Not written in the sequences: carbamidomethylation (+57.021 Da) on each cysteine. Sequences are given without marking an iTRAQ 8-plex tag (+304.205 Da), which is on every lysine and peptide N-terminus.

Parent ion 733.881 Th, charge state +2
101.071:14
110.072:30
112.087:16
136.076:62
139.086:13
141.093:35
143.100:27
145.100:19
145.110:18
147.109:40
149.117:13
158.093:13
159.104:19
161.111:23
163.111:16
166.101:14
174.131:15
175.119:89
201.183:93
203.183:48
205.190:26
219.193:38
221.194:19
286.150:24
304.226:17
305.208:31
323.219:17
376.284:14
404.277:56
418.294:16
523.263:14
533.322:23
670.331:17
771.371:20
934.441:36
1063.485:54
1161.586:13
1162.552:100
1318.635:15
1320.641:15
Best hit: VEYTFGYQR - very high, 99%
Elemental formula: C61[13C]7H99N16[15N]O19
Share of listed intensity explained: 38%
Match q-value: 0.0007
Precursor neutral mass: 1465.747 Da
Peaks accounted for: y1 at 175.12; imm(Y) at 136.08; b1 at 404.28; y8 at 1063.49; y7 at 934.44; y2-NH3 at 286.15; b2 at 533.32; y6 at 771.37; y5 at 670.33; imm(R-NH3) at 112.09; a1 at 376.28; y4 at 523.26; imm(Q) at 101.07; y1-NH3 at 158.09

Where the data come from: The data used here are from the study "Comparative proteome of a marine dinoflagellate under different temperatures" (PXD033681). Material from Prorocentrum donghaiense was analysed. Conditions of this sample: material: cells; medium: K medium in filtered seawater (30 psu); itraq mix: 19, 22, 25 and 28 °C, two biological replicates each. Peptides were generated by digestion with trypsin. The peptide ions were fragmented by HCD; the mass spectrometer was Q Exactive.